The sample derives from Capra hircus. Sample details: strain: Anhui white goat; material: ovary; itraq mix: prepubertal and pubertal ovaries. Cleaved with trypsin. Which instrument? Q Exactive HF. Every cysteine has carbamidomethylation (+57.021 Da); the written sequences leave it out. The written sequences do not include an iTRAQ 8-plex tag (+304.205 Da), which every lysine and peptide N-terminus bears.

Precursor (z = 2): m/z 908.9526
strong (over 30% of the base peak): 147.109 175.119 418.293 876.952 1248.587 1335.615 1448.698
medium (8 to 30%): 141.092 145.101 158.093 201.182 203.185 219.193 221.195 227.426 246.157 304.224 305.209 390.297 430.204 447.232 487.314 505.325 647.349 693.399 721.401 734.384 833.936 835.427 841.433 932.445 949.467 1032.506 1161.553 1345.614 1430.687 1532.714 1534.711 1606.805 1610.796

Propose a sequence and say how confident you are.
LSSEM(ox)NTSTVNSAR
Reliability: 0.99
Not ruled out: none found

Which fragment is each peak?
y_1 at 175.119 | y_2 at 246.157 | y_4 at 447.232 | y_6 at 647.349 | y_7 at 734.384 | y_8 at 835.427 | y_9 at 949.467 | b_1 at 418.293 | b_2 at 505.325 | b_4 at 721.401 | y_1-17 at 158.093 | y_4-17 at 430.204 | y_9-17 at 932.445 | y_10-64 at 1032.506 | y_11-64 at 1161.553 | y_12-64 at 1248.587 | y_13-64 at 1335.615 | b_2-18 at 487.314 | a_1 at 390.297 | prec-64^2 at 876.952

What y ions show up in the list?
y1, y2, y4, y6, y7, y8 and y9.